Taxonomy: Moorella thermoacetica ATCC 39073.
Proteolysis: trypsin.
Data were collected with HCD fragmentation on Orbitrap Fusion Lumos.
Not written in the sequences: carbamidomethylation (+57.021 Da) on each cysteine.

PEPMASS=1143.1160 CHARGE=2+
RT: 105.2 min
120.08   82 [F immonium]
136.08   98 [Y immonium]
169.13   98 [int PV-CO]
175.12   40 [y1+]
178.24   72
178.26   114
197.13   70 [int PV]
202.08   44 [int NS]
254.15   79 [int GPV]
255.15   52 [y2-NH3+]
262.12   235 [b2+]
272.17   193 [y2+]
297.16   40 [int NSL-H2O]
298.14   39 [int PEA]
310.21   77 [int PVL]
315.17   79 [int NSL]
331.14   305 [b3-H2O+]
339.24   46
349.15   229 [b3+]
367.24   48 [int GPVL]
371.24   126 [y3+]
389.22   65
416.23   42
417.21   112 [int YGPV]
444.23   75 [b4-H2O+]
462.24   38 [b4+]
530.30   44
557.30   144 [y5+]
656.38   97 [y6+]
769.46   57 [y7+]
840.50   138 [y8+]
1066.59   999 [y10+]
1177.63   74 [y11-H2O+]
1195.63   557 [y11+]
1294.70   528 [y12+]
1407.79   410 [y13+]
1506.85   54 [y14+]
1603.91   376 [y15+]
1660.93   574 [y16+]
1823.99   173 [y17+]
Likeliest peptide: FNSLYGPVLVEPEALVGEVPR [99%]
Molecular formula: C106H165N25O31; Theoretical neutral mass: 2284.2103 Da; Intensity explained: 94%; Bond coverage: 17 of 20; From protein: Tryptophan--tRNA ligase (trpS, Q2RH70); Protein positions: 172-192; Organism: Moorella thermoacetica; Order not shown by the fragments: F1-N2, P12-E13, G17-E18